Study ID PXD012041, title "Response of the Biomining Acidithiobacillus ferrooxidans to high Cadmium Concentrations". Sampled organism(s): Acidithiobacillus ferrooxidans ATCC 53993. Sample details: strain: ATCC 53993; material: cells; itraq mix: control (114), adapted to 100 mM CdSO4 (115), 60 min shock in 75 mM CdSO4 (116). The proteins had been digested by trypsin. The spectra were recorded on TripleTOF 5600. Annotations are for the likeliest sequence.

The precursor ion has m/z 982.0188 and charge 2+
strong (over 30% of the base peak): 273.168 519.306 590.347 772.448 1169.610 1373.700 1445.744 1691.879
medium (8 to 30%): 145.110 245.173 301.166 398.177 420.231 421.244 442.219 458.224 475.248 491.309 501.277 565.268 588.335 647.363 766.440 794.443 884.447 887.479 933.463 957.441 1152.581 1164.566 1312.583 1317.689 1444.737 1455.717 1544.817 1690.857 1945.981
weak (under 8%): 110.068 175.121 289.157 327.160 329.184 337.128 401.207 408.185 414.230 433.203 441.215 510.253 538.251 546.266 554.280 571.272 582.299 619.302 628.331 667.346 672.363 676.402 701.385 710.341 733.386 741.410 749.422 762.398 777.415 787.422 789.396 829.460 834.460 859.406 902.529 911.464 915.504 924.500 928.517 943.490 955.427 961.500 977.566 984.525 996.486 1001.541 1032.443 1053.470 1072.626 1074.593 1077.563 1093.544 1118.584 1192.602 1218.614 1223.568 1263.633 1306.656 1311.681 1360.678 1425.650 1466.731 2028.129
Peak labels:
175.121  y1 +R
289.157  y3 +GG
475.248  y4 +W
588.335  y5 +L
772.448  y7 +AL
887.479  y8 +D
1169.610  y11 +PAN
1373.700  y13 +GF
1444.737  y14 +A
1690.857  y16 +FV
273.168  b1 +[iTRAQ4plex]-Q
420.231  b2 +F
519.306  b3 +V
590.347  b4 +A
647.363  b5 +G
794.443  b6 +F
1152.581  y11-NH3
777.415  b6-NH3
245.173  a1
491.309  a3
766.440  a6
145.110  tag ion
Top hit: [iTRAQ4plex]-QFVAGFPANDALLWGGR [very strong, 99%]
Mass error: -0.2 ppm | Matched intensity: 48% | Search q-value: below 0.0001 | Organism: Acidithiobacillus ferrooxidans | Observed mass: 1962.023 Da